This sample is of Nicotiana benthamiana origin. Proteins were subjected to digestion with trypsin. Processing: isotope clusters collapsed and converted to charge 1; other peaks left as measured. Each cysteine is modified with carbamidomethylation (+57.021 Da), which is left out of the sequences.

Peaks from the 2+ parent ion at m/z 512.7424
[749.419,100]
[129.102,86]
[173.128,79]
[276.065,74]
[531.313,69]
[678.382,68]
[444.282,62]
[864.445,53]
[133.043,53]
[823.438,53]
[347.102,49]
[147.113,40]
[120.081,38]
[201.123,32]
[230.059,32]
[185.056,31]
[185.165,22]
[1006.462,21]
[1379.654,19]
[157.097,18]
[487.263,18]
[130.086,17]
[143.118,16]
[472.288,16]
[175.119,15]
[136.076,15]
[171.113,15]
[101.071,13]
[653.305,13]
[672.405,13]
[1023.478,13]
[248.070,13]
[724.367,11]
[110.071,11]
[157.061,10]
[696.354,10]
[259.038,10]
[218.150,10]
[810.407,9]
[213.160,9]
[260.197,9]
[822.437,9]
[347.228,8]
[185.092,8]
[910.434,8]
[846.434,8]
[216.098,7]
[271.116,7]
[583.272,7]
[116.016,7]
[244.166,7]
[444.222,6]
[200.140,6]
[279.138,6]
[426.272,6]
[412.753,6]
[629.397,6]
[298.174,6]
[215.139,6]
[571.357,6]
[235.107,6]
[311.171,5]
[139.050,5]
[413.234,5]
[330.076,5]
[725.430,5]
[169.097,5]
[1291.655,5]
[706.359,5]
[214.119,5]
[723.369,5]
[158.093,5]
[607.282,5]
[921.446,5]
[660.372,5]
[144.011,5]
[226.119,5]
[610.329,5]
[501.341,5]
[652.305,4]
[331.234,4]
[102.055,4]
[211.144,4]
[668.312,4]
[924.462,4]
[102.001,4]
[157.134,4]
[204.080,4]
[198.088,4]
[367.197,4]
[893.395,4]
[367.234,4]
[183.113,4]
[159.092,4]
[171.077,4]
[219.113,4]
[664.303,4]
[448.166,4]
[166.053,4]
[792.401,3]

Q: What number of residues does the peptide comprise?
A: Its length is 9 residues.

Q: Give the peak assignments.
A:
y1: 147.113
y2: 260.197
y3: 347.228
y4: 444.282
y5: 531.313
y6: 678.382
y7: 749.419
y8: 864.445
b2: 276.065
b3: 347.102
y1-H2O: 129.102
y1-NH3: 130.086
y4-H2O: 426.272
y6-H2O: 660.372
y8-H2O: 846.434
a1: 133.043
a2: 248.070
int. SP-CO: 157.097
int. SI-CO: 173.128
int. SI-H2O: 183.113
int. SP: 185.092
int. SI: 201.123
int. AF: 219.113
int. FS: 235.107
int. PSI: 298.174
F immonium: 120.081

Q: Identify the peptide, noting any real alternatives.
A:
* CDAFSPSIK (high, 99%)

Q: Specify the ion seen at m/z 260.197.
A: The peak at m/z 260.197 belongs to y2, i.e. the last 2 residues (IK), charge 1+.